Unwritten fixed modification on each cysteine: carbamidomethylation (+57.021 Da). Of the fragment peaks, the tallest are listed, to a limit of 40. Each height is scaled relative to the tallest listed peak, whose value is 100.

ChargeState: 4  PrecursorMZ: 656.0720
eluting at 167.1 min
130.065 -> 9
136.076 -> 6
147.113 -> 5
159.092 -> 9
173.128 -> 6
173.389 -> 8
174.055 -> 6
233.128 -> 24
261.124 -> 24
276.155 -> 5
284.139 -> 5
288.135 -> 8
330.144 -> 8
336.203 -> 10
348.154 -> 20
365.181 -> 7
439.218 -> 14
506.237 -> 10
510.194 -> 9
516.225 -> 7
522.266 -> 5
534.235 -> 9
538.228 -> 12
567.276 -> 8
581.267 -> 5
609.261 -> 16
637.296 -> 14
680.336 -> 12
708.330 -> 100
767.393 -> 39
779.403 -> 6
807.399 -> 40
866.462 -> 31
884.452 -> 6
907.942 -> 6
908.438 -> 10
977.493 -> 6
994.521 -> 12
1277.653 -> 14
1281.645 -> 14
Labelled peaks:
147.113	y1
276.155	y2
439.218	y3
567.276	y4
284.139	y4^2
767.393	y6
866.462	y7
994.521	y8
1277.653	y10
907.942	y14^2
336.203	b3
522.266	b5
637.296	b6
708.330	b7
807.399	b8
977.493	y8-NH3
680.336	a7
779.403	a8
233.128	internal PY-CO
261.124	internal PY
288.135	internal W[Trp->Kynurenin]P
330.144	internal PYS-H2O
348.154	internal PYS
538.228	internal PYSW[Trp->Kynurenin]
136.076	immonium Y
159.092	immonium W
908.438	y14^2 13C
Candidates, best first:
#1 VVHGEDAVPYSW[Trp->Kynurenin]PWQVSLQYEK [uncertain]
#2 VVHGEDAVPYSWPW[Trp->Kynurenin]QVSLQYEK [uncertain]

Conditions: Conditions of this sample: organism: human gut microbiota; material: fecal microbes (stool). Proteins were subjected to digestion with trypsin. Spectra from Orbitrap Fusion, fragmentation method HCD.